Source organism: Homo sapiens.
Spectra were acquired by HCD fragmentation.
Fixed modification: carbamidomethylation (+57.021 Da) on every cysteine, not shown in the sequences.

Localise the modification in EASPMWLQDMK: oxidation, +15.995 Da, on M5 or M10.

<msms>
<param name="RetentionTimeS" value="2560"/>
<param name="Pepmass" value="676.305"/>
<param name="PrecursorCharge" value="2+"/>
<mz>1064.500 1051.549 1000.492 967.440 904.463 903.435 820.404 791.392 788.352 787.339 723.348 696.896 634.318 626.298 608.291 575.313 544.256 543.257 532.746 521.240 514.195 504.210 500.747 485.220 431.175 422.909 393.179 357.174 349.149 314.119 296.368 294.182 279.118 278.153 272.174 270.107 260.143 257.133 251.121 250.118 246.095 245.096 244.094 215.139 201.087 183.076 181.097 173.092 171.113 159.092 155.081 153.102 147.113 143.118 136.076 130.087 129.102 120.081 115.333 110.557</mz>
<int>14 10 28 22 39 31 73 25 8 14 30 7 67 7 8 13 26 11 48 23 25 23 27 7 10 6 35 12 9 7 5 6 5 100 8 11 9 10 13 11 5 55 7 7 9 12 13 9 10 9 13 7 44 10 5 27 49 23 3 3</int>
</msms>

For y2 at 278.153, y5 at 634.318 and y6 at 820.404, M5 gives a match and placement on M10 gives none. The modification lies on M5, hence EASPM(+15.99)WLQDMK.

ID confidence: confident
Fragment annotation:
  147.113 y1
  278.153 y2
  393.179 y3
  521.240 y4
  634.318 y5
  820.404 y6
  967.440 y7
  1064.500 y8
  532.746 y8++
  201.087 b2
  129.102 y1-H2O
  130.087 y1-NH3
  260.143 y2-H2O
  504.210 y4-NH3
  903.435 y7-CH4SO
  1000.492 y8-CH4SO
  500.747 y8-CH4SO++
  183.076 b2-H2O
  270.107 b3-H2O
  514.195 b5-H2O
  173.092 a2
  244.094 int QD
  245.096 int PM(+15.99)
  357.174 int LQD
  431.175 int PM(+15.99)W
  543.257 int WLQD
  544.256 int PM(+15.99)WL
  159.092 Imm-W